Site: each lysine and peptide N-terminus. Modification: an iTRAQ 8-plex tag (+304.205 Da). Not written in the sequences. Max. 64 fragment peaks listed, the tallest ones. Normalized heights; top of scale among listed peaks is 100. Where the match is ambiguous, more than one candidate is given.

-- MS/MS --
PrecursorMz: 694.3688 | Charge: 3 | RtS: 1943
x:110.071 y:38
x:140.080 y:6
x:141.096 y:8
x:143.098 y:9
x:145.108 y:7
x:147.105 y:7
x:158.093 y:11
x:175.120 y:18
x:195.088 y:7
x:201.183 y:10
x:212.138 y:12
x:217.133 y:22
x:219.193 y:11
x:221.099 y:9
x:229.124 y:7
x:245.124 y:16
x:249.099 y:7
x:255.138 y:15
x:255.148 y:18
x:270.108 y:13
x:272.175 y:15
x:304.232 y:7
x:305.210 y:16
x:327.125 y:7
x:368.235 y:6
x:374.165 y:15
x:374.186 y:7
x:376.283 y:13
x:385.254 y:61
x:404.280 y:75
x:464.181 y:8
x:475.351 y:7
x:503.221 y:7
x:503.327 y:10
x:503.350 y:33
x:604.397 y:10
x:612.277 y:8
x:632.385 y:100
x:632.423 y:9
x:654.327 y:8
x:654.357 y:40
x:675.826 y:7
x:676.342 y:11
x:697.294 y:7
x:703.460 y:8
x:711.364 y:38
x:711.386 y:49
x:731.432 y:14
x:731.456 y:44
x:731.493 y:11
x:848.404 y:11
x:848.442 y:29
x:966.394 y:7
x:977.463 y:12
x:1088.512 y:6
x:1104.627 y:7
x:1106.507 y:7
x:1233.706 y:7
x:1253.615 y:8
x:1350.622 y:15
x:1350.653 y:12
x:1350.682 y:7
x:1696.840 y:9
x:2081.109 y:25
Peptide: VVEVPFEEHGPGDLPR
Match confidence: 99%
Chemical formula: C87[13C]7H145N24[15N]O28 | Calculated mass: 2080.0896 Da | Intensity explained: 70% | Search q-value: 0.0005 | Neutral mass: 2080.085 Da
Peak labels: 110.071 -> immonium H, 158.093 -> y1-NH3, 175.120 -> y1, 195.088 -> HG internal, 255.148 -> y2-NH3, 270.108 -> PGD internal, 272.175 -> y2, 305.210 -> tag ion, 327.125 -> GPGD internal, 368.235 -> y3-NH3, 374.165 -> PFE internal, 376.283 -> a1, 385.254 -> y3, 404.280 -> b1, 475.351 -> a2, 503.221 -> PFEE internal, 503.350 -> b2, 604.397 -> a3, 632.385 -> b3, 654.357 -> y6, 675.826 -> y12(2+), 697.294 -> PFEEHG internal, 703.460 -> a4, 711.386 -> y7, 731.456 -> b4, 848.442 -> y8, 977.463 -> y9, 1088.512 -> y10-H2O, 1104.627 -> b7, 1106.507 -> y10, 1233.706 -> b8, 1253.615 -> y11, 1350.653 -> y12, 1696.840 -> b13, 2081.109 -> precursor

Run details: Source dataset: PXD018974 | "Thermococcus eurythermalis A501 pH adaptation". Species of origin: Thermococcus eurythermalis. Sample conditions: strain: A501; material: cells; medium: Thermococcales rich medium; time: mid-exponential phase; mixed conditions: pH 4, pH 7 (control), pH 9; genome: CP008887-CP008888. For digestion, trypsin was used. Measurements were performed with TripleTOF 5600 as the instrument.